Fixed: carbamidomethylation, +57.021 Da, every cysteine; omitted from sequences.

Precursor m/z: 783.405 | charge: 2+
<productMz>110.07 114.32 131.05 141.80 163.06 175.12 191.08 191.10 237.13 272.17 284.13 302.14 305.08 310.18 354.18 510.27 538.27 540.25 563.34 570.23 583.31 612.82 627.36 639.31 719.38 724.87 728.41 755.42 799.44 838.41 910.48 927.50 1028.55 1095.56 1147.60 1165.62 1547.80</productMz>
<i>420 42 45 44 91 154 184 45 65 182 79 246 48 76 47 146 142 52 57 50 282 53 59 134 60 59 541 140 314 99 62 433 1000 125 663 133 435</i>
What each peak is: 110.07 is imm(H), 175.12 is y1, 237.13 is internal VH, 284.13 is b3-H2O, 302.14 is b3, 510.27 is a5, 538.27 is b5, 583.31 is y11++, 639.31 is b6, 724.87 is y14-H2O++, 728.41 is y7, 799.44 is y8, 838.41 is b8, 910.48 is y9-NH3, 927.50 is y9, 1028.55 is y10, 1147.60 is y11-H2O, 1165.62 is y11
Top hit: VSDVHTQAPALQGSR - almost certain, 99%
Modified residues: none
Elemental formula: C65H108N22O23
Theoretical neutral mass: 1564.7958 Da
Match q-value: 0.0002
Protein's organism: Streptomyces rimosus
Precursor neutral mass: 1564.795 Da

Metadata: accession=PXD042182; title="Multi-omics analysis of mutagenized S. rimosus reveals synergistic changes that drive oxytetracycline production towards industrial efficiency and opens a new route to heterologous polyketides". The sample is from Streptomyces rimosus subsp. rimosus. Multi-omics comparison of wild-type Streptomyces rimosus with a classical-mutagenesis oxytetracycline hyperproducer, and a derivative in which the oxytetracycline cluster was deleted, grown in mannitol minimal medium. Label-free proteomes were taken during the oxytetracycline production phase (24 h) in biological triplicates. The runs here are MaxQuant peak-list partitions that each contain spectra from all samples. Conditions of this sample: material: cells. The proteins had been digested by trypsin. Acquisition instrument: Q Exactive HF. Fragments with a clear isotope pattern were recalculated as singly charged ions.